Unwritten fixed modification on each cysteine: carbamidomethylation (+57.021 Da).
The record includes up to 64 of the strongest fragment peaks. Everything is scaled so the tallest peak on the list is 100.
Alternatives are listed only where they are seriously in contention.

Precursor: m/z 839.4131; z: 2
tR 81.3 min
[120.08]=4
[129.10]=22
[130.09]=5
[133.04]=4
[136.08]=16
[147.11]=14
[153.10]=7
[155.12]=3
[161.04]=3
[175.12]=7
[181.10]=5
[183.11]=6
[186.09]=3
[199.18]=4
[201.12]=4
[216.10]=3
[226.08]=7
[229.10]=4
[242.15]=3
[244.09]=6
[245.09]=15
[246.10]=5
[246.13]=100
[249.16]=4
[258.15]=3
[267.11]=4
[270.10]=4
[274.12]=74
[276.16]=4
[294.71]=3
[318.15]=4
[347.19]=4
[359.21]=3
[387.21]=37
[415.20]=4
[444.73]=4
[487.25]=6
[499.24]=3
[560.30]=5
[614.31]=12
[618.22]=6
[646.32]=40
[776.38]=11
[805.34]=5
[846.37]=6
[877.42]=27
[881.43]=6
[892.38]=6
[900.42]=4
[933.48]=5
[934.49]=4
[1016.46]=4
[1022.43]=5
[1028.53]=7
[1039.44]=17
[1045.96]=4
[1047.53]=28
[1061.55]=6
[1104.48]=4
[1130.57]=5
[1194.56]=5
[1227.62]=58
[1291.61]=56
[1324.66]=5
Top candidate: CLIPM[Oxidation]GITSENVAEK, probability 0.99
Modified residues: oxidation on M5; Elemental formula: C70H120N18O25S2; Calculated mass: 1676.8113 Da; Explained intensity: 75%; Cleavages seen: 10 of 14; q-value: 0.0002
Ion assignments: 246.13 a2 | 274.12 b2 | 1227.62 y12-CH4SO | 1291.61 y12 | 646.32 y12^2+ | 387.21 b3 | 1047.53 y10 | 877.42 y8 | 129.10 y1-H2O | 245.09 internal PM[Oxidation] | 147.11 y1 | 614.31 y12-CH4SO^2+ | 776.38 y7 | 226.08 internal EN-H2O | 244.09 internal EN | 487.25 y9-NH3^2+ | 130.09 y1-NH3 | 560.30 y5 | 1130.57 y11-CH4SO | 1194.56 y11 | 347.19 y3 | 415.20 internal IPM[Oxidation]G | 276.16 y2 | 318.15 internal M[Oxidation]GI | 133.04 a1 | 359.21 a3 | 258.15 y2-H2O | 216.10 internal EN-CO

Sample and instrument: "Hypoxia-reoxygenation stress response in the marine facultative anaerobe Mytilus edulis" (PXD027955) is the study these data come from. The origin of the sample is Mytilus edulis. Conditions of this sample: material: digestive gland mitochondria; extract: phosphoprotein enrichment; treatment: hypoxia-reoxygenation (10 min anoxia, 15 min reoxygenation). Peptides were generated by digestion with trypsin. MS instrument: Q Exactive.